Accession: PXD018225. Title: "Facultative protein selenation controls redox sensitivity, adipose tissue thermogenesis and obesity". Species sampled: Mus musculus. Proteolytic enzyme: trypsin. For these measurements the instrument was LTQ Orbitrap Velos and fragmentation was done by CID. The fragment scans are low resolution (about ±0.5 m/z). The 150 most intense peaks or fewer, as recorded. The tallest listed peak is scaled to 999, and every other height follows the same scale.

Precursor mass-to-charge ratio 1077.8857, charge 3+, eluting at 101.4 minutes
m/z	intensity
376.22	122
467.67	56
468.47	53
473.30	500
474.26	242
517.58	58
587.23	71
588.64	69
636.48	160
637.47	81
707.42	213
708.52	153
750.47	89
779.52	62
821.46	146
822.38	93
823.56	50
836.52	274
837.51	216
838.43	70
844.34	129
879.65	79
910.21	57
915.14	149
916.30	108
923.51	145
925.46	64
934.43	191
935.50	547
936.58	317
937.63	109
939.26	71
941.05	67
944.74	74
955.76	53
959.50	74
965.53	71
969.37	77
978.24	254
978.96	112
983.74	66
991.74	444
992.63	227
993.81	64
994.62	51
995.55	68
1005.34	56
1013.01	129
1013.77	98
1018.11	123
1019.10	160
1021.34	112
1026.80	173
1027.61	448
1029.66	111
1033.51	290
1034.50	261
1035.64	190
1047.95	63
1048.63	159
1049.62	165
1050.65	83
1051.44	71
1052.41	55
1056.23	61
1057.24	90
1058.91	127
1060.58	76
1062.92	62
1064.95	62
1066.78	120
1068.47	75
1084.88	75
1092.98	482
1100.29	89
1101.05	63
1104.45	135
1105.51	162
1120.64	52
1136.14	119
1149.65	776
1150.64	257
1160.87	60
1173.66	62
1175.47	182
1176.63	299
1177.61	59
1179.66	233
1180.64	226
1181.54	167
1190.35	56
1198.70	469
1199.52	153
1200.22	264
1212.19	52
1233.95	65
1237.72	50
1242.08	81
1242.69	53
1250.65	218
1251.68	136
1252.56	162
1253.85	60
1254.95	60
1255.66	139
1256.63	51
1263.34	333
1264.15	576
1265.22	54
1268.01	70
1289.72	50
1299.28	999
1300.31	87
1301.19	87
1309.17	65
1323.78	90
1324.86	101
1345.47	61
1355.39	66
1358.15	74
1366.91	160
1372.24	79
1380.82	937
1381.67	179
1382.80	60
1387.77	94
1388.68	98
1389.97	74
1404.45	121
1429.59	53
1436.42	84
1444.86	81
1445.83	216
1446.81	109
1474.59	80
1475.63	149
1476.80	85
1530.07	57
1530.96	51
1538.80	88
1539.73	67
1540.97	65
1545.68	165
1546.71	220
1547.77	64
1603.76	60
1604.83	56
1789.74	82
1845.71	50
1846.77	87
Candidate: (+229.16)-DGGQYALVAAC(+125.05)AAGGQGHAMIVEAYPK(+229.16), 99%
Mods: a TMT 6/10/11-plex tag on the N-terminus, N-ethylmaleimide on C11 and a TMT 6/10/11-plex tag on K27 | Formula: C137[13C]8H225N35[15N]2O42S2 | Share of listed intensity explained: 34% | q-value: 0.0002 | Source protein: Trifunctional enzyme subunit beta, mitochondrial (Hadhb, Q99JY0) | Location: 449-475 | Protein's organism: Mus musculus
Peak assignments: y20²⁺ at 1149.65 | y6 at 935.50 | y2 at 473.30 | b20²⁺ at 1092.98 | b22²⁺ at 1198.70 | b18²⁺ at 991.74 | b23²⁺ at 1263.34 | y6 isotope at 936.58 | b8 at 1033.51 | y5 at 836.52 | y8 at 1179.66 | y9 at 1250.65 | y4 at 707.42 | b7 at 934.43 | b10 at 1175.47 | b13 at 1545.68 | y3 at 636.48 | y7 at 1048.63 | y16²⁺ at 915.14 | b6 or b15-H2O²⁺ at 821.46 | y9 isotope at 1251.68 | b9 at 1104.45 | b19-H2O²⁺ at 1018.11 | y1 at 376.22 | y10 isotope at 1388.68 | y10 at 1387.77 | b5 at 750.47 | y19²⁺ at 1100.29 | y3 isotope at 637.47 | y22²⁺ at 1242.08 | y15²⁺ at 879.65 | b4 at 587.23